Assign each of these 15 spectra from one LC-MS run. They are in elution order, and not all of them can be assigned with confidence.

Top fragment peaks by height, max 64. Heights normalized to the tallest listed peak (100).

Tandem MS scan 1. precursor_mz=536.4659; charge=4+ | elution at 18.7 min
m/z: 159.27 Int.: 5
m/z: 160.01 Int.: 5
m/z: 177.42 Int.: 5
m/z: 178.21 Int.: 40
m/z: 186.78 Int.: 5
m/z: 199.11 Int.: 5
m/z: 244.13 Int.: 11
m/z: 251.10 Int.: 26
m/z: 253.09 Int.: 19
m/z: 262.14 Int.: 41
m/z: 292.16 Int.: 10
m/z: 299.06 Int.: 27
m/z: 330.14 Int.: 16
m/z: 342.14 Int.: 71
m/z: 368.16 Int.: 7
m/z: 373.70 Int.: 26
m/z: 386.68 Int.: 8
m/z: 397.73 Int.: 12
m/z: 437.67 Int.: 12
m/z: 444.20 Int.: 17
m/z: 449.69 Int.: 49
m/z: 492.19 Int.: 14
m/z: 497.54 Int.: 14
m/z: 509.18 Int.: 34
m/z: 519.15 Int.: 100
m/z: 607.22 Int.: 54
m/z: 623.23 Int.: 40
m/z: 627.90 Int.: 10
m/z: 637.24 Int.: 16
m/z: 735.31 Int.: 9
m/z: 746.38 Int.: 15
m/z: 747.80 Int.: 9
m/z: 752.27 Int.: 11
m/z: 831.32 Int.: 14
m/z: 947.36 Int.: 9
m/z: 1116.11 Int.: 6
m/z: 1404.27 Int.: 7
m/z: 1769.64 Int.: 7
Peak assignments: none made
Best match: no reliable match

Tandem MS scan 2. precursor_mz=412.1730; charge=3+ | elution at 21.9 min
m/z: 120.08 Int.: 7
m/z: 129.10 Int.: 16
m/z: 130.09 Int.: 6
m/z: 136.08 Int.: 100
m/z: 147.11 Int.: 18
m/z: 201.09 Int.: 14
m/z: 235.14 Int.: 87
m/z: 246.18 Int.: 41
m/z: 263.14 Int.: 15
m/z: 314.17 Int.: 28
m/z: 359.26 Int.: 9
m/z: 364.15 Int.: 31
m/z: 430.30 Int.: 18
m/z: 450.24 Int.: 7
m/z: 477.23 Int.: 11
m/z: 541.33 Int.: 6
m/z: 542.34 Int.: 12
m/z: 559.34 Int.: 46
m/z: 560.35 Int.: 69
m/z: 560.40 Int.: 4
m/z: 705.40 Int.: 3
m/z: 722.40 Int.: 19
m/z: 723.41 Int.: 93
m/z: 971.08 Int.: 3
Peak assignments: none made
Best match: unassigned

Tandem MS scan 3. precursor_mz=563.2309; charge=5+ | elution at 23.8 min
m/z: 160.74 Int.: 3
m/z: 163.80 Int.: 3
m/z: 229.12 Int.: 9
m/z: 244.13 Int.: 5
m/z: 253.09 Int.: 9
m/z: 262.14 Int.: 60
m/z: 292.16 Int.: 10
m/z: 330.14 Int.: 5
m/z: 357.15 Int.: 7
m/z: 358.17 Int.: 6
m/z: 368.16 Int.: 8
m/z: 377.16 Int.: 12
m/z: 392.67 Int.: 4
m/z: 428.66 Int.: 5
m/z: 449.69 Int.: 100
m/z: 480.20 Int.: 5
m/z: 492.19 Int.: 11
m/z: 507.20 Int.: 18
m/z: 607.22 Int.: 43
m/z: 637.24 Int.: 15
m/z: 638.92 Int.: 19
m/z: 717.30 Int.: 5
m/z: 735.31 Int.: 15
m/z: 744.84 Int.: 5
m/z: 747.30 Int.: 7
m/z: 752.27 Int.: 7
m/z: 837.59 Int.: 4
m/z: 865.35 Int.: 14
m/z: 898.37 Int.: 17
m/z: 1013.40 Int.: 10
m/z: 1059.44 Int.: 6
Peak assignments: none made
Best match: unidentified

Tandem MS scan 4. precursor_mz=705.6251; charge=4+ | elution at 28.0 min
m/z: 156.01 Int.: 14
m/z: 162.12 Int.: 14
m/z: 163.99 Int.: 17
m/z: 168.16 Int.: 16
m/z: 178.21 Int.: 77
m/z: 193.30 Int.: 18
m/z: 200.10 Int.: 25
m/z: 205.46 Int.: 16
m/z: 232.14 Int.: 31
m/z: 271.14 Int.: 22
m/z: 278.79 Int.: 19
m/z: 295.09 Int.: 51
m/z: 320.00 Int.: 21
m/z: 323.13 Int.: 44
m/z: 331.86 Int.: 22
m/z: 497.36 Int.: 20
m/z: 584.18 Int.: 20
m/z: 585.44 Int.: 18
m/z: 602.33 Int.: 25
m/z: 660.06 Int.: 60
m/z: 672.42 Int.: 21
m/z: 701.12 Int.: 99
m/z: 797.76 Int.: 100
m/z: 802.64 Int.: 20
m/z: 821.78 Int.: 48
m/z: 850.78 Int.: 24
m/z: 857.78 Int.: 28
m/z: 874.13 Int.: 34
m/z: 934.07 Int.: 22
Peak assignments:
m/z 232.14: y2 +GR
m/z 602.33: y11++
m/z 797.76: y22+++
m/z 874.13: y25+++ +ASA
m/z 200.10: b2 +QA
m/z 271.14: b3 +A
m/z 701.12: precursor-H2O++++
Best match: QAASAPPLRELGNDPVSGKPM(ox)VIKDGR, toss-up

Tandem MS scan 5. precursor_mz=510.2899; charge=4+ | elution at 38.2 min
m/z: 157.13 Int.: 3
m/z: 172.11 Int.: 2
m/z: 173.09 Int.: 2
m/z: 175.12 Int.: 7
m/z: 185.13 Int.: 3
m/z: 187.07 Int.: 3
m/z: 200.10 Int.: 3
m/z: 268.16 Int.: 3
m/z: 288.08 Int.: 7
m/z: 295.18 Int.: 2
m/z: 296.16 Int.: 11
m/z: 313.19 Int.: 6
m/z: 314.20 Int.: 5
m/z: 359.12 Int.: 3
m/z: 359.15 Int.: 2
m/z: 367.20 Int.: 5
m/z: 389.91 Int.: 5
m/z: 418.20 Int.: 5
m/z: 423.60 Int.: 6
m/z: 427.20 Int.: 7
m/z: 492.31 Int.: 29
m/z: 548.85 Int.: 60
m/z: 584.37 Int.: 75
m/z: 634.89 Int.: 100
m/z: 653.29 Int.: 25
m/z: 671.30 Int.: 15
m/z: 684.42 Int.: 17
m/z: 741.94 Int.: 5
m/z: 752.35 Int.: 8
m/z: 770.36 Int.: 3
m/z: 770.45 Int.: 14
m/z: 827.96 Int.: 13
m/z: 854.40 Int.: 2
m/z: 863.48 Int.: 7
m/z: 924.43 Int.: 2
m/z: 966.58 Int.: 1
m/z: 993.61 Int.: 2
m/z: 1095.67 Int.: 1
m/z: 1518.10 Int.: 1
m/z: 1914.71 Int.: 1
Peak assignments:
m/z 175.12: y1 +R
m/z 314.20: y6++
m/z 492.31: y9++ +TRV
m/z 548.85: y10++ +L
m/z 584.37: y11++ +A
m/z 389.91: y11+++
m/z 634.89: y12++ +T
m/z 423.60: y12+++
m/z 684.42: y13++ +V
m/z 741.94: y14++ +D
m/z 770.45: y15++ +G
m/z 827.96: y16++ +D
m/z 863.48: y17++ +A
m/z 200.10: b2 +QA
m/z 313.19: b3 +L
m/z 671.30: b7
m/z 770.36: b8 +V
m/z 966.58: y9-NH3
m/z 295.18: b3-H2O
m/z 296.16: b3-NH3
m/z 367.20: b4-NH3
m/z 653.29: b7-H2O
m/z 752.35: b8-H2O
m/z 924.43: b10-H2O
m/z 172.11: a2
m/z 157.13: internal AL-CO
m/z 173.09: internal TA
m/z 185.13: internal AL
m/z 187.07: internal AD
m/z 268.16: internal PGI
m/z 288.08: internal DGD
m/z 359.12: internal ADGD
Best match: QALADGDVTALTRVPGIGKR, near certain
Mods: none; From protein: Holliday junction branch migration complex subunit RuvA (ruvA, A0QWH5); Organism: Mycolicibacterium smegmatis; Order not shown by the fragments: Q1-A2, T12-V14, P15-K19

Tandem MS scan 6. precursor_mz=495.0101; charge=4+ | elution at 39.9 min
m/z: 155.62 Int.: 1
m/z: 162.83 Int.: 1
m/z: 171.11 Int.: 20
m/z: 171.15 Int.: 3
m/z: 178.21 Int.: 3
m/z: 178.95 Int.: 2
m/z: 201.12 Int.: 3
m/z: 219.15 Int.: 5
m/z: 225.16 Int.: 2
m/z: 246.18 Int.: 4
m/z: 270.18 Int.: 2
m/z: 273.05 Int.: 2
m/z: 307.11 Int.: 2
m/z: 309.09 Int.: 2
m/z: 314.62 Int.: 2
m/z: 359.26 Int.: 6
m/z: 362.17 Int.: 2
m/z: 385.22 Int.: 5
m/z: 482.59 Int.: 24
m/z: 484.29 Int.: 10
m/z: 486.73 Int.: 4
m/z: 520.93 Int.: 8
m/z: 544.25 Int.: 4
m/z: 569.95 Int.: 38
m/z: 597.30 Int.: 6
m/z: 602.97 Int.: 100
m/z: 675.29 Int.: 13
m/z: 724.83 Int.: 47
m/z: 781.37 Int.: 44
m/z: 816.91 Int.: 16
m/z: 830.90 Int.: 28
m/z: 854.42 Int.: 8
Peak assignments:
m/z 246.18: y2 +VK
m/z 359.26: y3 +L
m/z 482.59: y12+++
m/z 520.93: y13+++ +D
m/z 854.42: y14++ +F
m/z 569.95: y14+++
m/z 602.97: y15+++ +V
m/z 171.11: b2 +AV
m/z 270.18: b3 +V
m/z 486.73: b8-NH3++
m/z 362.17: internal VFD
Best match: AVVFDDRWASAREDLVK, very likely
Mods: none; From protein: Fatty acid synthase (MSMEI_4637, I7GCU8); Organism: Mycolicibacterium smegmatis; Order not shown by the fragments: A1-V2, D6-D14, V16-K17

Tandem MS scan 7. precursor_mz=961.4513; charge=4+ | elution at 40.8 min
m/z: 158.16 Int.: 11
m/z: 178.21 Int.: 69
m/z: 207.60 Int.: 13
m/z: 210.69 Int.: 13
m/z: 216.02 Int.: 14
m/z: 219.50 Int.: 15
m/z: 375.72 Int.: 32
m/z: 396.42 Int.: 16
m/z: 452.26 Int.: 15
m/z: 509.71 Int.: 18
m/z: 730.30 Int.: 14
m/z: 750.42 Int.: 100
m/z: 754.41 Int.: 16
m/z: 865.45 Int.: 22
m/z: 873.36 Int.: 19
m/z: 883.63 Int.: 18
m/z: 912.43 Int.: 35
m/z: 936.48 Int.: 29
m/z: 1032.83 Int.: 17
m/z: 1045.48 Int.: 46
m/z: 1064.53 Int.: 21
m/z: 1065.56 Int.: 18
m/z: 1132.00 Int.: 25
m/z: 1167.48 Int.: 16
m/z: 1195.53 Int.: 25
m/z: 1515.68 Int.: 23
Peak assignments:
m/z 750.42: y6
m/z 375.72: y6++
m/z 865.45: y7 +D
m/z 936.48: y8 +A
m/z 1064.53: y10 +GA
m/z 1045.48: b20++
m/z 1195.53: b23++ +GDQ
Best match: VITHEDGTEGVLSDGDHVEVGDQLM(ox)EGAADPHEVLR, toss-up

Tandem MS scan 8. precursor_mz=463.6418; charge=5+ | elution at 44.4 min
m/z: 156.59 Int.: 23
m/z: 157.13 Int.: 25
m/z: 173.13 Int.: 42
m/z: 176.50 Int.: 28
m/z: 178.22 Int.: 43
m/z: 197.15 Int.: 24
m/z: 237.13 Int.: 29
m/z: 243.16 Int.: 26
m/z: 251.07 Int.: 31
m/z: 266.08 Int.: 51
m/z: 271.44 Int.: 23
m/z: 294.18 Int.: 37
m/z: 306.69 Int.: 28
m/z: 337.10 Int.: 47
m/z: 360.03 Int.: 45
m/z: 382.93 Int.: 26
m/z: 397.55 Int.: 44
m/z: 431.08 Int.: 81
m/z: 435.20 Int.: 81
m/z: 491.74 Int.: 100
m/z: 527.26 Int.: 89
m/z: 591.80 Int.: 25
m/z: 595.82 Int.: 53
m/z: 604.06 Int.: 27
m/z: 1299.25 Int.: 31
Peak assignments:
m/z 294.18: y2 +FK
m/z 595.82: y9++
m/z 397.55: y9+++
m/z 435.20: b7++
m/z 491.74: b8++ +L
m/z 527.26: b9++ +A
Best match: ERM(ox)GHIELAAPVTHIWYFK, very likely
Mods: oxidation on M3; From protein: DNA-directed RNA polymerase subunit beta' (rpoC, A0QS66); Organism: Mycolicibacterium smegmatis; Order not shown by the fragments: E1-E7, P11-Y17, F18-K19

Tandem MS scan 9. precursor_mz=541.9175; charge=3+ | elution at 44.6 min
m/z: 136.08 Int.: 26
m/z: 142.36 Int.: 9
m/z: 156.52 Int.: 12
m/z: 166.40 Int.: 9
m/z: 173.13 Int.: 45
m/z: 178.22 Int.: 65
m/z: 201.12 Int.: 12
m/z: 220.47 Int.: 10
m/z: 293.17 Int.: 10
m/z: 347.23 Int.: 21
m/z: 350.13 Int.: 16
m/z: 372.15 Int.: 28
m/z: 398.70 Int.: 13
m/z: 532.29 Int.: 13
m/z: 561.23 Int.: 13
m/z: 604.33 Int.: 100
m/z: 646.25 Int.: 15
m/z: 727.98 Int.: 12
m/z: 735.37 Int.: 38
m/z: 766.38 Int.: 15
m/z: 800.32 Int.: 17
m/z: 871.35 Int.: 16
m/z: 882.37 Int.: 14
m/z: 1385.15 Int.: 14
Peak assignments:
m/z 347.23: y3 +SIK
m/z 604.33: y6 +GAE
m/z 735.37: y7 +M
m/z 350.13: b3 +YGE
m/z 800.32: b7-H2O
m/z 871.35: b8-H2O
m/z 173.13: internal SI-CO
m/z 201.12: internal SI
m/z 136.08: Y immonium
Best match: YGEYFTGAMGAESIK, very likely
Mods: none; From protein: DNA-directed RNA polymerase subunit beta' (rpoC, A0QS66); Organism: Mycolicibacterium smegmatis; Order not shown by the fragments: Y1-E3, Y4-A8, G10-E12, S13-K15

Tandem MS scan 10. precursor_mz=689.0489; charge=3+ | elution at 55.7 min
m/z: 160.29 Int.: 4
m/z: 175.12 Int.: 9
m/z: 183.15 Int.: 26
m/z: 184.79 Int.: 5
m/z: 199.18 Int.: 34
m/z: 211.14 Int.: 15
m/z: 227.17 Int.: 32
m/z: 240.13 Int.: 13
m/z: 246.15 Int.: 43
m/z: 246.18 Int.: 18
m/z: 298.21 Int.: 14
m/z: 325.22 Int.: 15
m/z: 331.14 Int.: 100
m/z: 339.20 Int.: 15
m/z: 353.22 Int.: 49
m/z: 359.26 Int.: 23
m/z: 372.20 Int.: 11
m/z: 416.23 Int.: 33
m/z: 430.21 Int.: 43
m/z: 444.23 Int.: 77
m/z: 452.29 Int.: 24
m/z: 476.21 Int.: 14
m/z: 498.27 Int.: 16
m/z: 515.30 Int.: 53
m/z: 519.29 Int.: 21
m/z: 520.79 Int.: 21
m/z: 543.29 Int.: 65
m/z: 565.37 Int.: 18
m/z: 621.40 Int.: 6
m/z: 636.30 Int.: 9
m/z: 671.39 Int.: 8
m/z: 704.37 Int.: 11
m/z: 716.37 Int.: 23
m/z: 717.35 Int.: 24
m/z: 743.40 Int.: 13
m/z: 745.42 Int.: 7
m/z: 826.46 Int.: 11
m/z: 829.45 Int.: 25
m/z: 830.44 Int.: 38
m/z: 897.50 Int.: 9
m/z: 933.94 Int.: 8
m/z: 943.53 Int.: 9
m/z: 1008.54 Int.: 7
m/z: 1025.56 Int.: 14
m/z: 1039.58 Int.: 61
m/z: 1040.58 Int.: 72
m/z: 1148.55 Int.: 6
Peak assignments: none made
Best match: unknown
Part of the spectrum fits: IIAATIENAQPILQIDNAR/3 at m/z 688.72, with y1 175.12, b2 227.17, y2 246.15, b3 298.21, y6 716.37, y7 829.45, b9 897.50, b10 1025.56, y9 1039.58

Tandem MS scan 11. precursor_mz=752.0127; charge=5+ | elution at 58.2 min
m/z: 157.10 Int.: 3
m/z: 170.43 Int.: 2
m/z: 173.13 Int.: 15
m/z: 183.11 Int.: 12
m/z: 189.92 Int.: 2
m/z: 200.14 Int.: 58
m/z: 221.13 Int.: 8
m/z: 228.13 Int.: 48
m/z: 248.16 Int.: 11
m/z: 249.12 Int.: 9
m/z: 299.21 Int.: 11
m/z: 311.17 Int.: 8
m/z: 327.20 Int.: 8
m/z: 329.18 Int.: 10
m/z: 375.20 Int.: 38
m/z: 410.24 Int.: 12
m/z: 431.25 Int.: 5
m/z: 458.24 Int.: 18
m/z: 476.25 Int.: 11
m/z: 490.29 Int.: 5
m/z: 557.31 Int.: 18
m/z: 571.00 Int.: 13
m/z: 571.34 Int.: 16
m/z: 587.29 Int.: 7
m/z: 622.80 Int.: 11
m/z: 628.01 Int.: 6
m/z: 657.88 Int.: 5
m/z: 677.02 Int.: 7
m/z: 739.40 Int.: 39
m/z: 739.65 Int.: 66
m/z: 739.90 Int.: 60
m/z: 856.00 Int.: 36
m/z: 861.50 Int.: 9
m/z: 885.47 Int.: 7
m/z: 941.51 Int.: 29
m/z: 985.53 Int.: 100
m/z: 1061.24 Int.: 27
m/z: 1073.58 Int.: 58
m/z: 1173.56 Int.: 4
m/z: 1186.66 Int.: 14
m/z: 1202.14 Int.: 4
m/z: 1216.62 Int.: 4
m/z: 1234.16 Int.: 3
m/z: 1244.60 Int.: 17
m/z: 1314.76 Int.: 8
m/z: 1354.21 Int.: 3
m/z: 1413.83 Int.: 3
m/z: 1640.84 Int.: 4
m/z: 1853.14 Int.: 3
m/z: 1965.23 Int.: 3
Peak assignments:
m/z 248.16: y2 +TK
m/z 490.29: y4 +LE
m/z 861.50: y8
m/z 431.25: y8++
m/z 1073.58: y10 +PD
m/z 1186.66: y11 +L
m/z 1314.76: y12 +K
m/z 657.88: y12++
m/z 1413.83: y13 +V
m/z 856.00: y16++ +PTV
m/z 571.00: y16+++
m/z 985.53: y27+++
m/z 1061.24: y30+++ +GAV
m/z 228.13: b2 +NL
m/z 375.20: b3 +F
m/z 476.25: b4 +T
m/z 458.24: b4-H2O
m/z 557.31: b5-H2O
m/z 200.14: a2
m/z 157.10: internal VG
m/z 221.13: internal FT-CO
m/z 249.12: internal FT
m/z 327.20: internal VGAV
m/z 329.18: internal TVGA
m/z 571.34: y16+++ isotope
Best match: NLFTVGAVPEVARPWSSYAPTVVKLPDGSVKLETK, very likely
Mods: none; From protein: Fatty acid synthase (MSMEI_4637, I7GCU8); Organism: Mycolicibacterium smegmatis; Order not shown by the fragments: N1-L2, G6-V8, P9-A19, P20-V22, P26-D27, G28-K31, L32-E33, T34-K35

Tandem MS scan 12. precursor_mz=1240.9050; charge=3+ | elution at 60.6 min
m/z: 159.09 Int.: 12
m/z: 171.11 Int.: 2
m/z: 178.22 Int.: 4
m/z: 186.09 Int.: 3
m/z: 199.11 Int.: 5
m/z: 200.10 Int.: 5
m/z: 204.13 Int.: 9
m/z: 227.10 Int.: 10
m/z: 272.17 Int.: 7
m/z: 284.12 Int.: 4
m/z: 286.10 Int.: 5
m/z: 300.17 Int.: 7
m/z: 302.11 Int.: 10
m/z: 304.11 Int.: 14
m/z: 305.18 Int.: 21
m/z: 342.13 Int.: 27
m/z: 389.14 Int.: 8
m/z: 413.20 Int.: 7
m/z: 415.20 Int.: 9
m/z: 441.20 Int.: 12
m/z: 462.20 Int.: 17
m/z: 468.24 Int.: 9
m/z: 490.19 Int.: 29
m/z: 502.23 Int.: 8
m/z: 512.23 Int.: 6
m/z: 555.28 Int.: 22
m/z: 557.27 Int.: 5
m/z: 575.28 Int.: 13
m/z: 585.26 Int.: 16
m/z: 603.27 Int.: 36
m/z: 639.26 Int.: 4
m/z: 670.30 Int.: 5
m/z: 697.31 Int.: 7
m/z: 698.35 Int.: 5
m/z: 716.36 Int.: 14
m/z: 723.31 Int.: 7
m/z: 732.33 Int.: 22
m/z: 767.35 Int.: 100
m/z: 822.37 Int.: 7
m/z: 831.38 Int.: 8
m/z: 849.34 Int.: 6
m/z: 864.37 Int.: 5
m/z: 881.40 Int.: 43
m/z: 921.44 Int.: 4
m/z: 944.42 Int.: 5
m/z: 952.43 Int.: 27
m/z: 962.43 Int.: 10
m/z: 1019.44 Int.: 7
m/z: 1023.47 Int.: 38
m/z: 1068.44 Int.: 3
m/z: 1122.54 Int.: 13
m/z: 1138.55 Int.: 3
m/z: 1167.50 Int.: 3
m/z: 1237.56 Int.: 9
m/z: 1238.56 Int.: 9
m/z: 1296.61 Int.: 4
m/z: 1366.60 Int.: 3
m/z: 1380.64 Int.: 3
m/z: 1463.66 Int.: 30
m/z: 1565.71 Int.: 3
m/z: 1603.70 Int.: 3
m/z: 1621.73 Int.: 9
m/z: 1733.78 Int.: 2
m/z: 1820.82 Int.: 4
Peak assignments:
m/z 204.13: y2 +GK
m/z 305.18: y3 +T
m/z 468.24: y4 +Y
m/z 555.28: y5 +S
m/z 670.30: y6 +D
m/z 767.35: y7 +P
m/z 881.40: y8 +N
m/z 952.43: y9 +A
m/z 1023.47: y10 +A
m/z 512.23: y10++
m/z 1122.54: y11 +V
m/z 1237.56: y12 +D
m/z 1366.60: y13 +E
m/z 1463.66: y14 +P
m/z 732.33: y14++
m/z 1621.73: y16 +GT
m/z 1820.82: y18 +AQ
m/z 304.11: b3 +TSD
m/z 490.19: b4 +W
m/z 603.27: b5 +I
m/z 716.36: b6 +I
m/z 831.38: b7 +D
m/z 962.43: b8 +M
m/z 1019.44: b9 +G
m/z 864.37: y8-NH3
m/z 286.10: b3-H2O
m/z 585.26: b5-H2O
m/z 698.35: b6-H2O
m/z 944.42: b8-H2O
m/z 462.20: a4
m/z 575.28: a5
m/z 171.11: internal VA
m/z 186.09: internal QG
m/z 199.11: internal TP
m/z 200.10: internal AQ
m/z 227.10: internal PE
m/z 272.17: internal WI-CO
m/z 284.12: internal GPE
m/z 300.17: internal WI
m/z 302.11: internal DW
m/z 342.13: internal PED
m/z 389.14: internal SDW
m/z 415.20: internal DWI
m/z 441.20: internal PEDV
m/z 502.23: internal SDWI
m/z 159.09: W immonium
m/z 1238.56: y12 isotope
Best match: TSDWIIDMGPEGGAGGGTVVAQGTPEDVAANPDSYTGK, near certain
Mods: none; From protein: UvrABC system protein A (uvrA, A0QYW4); Organism: Mycolicibacterium smegmatis; Order not shown by the fragments: T1-D3, P10-V20, A21-Q22, G23-T24, G37-K38

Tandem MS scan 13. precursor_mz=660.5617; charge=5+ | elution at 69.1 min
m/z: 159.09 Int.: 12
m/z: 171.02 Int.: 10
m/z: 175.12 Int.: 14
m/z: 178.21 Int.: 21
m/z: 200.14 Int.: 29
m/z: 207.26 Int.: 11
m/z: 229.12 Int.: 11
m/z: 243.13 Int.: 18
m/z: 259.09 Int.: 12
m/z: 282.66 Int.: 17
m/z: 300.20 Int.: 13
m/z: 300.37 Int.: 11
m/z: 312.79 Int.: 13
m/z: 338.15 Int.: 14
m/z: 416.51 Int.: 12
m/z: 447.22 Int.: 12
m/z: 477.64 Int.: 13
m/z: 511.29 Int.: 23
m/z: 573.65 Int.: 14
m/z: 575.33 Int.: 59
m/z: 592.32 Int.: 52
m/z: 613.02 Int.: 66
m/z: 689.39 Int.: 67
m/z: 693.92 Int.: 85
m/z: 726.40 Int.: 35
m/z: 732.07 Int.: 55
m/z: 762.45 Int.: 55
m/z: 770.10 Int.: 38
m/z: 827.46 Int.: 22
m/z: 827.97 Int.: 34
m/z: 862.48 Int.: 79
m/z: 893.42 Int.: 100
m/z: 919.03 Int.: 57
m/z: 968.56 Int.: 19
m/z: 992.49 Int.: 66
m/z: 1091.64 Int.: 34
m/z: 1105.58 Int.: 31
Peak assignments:
m/z 175.12: y1 +R
m/z 693.92: y12++
m/z 762.45: y13++ +H
m/z 862.48: y15++ +AE
m/z 575.33: y15+++
m/z 919.03: y16++ +I
m/z 613.02: y16+++
m/z 968.56: y17++ +V
m/z 732.07: y19+++ +EE
m/z 592.32: b5
m/z 893.42: b7 +WD
m/z 447.22: b7++
m/z 992.49: b8 +V
m/z 1105.58: b9 +L
m/z 229.12: internal EV
m/z 243.13: internal LE
m/z 259.09: internal EE
m/z 338.15: internal AEH
m/z 159.09: W immonium
Best match: (pyro)-QRPQVWDVLEEVIAEHPVLLNRAPTLHR, very likely
Mods: cyclisation to pyroglutamate on the N-terminus; From protein: DNA-directed RNA polymerase subunit beta' (rpoC, A0QS66); Organism: Mycolicibacterium smegmatis; Order not shown by the fragments: Q1-V5, W6-D7, A14-E15, P17-H27

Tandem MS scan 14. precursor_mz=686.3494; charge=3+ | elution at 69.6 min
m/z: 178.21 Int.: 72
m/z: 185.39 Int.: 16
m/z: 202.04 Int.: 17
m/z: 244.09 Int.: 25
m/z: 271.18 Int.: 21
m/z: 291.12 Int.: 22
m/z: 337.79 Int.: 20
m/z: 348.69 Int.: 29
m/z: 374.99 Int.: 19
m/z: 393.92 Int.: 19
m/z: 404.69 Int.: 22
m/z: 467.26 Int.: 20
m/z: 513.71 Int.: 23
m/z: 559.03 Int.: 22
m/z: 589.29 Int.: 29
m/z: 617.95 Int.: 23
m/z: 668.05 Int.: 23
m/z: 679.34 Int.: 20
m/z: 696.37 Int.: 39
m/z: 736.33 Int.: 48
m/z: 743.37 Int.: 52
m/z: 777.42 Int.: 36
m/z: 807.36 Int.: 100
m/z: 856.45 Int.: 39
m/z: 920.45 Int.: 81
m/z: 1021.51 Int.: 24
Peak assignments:
m/z 589.29: y5
m/z 736.33: y6 +M(ox)
m/z 807.36: y7 +A
m/z 920.45: y8 +L
m/z 696.37: b6
m/z 743.37: y7-CH4SO
m/z 856.45: y8-CH4SO
m/z 679.34: b6-NH3
m/z 777.42: b7-H2O
m/z 244.09: internal DQ
m/z 467.26: internal PQQI
Best match: QTPQQIVDQVLAM(ox)DEGLR, very likely
Mods: oxidation on M13; From protein: UvrABC system protein A (uvrA, A0QYW4); Organism: Mycolicibacterium smegmatis; Order not shown by the fragments: Q1-I6, V7-V10, D14-R18

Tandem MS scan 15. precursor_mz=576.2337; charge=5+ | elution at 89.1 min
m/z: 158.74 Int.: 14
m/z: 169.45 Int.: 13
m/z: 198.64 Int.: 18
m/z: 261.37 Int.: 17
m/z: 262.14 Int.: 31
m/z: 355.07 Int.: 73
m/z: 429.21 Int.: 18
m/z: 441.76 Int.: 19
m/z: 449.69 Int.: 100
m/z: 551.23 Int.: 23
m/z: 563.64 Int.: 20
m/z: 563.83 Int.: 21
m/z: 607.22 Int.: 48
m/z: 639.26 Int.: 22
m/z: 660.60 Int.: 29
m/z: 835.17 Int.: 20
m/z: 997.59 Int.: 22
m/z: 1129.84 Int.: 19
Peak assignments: none made
Best match: unidentified

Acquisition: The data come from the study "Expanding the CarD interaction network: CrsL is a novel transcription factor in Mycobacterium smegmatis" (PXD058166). Taxonomy: Mycolicibacterium smegmatis. Proteolysis was carried out with trypsin. Precursors were fragmented using HCD; instrument: Orbitrap Fusion Lumos.